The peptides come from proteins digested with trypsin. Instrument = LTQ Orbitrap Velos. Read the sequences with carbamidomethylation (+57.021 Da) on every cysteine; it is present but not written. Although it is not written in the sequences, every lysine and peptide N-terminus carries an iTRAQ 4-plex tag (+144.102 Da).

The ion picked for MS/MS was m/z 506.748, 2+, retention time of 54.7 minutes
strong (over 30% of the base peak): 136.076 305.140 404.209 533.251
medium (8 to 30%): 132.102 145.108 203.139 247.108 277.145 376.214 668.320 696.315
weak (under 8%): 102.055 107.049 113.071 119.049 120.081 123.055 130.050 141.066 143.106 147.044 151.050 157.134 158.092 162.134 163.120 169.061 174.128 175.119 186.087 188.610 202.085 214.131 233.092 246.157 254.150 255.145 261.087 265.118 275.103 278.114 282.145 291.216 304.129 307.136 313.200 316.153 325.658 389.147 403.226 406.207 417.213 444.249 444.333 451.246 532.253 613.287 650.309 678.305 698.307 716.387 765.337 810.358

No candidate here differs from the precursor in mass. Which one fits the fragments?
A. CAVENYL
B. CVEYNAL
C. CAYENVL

(B)

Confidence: 0.95
Peak labels: 533.251 is b3, 305.140 is b1, 136.076 is imm Y, 404.209 is b2, 132.102 is y1, 277.145 is a1, 376.214 is a2, 696.315 is b4, 145.108 is cleaved tag, 203.139 is y2, 668.320 is a4, 278.114 is YN internal, 810.358 is b5, 158.092 is NA-CO internal, 102.055 is imm E, 186.087 is NA internal, 678.305 is b4-H2O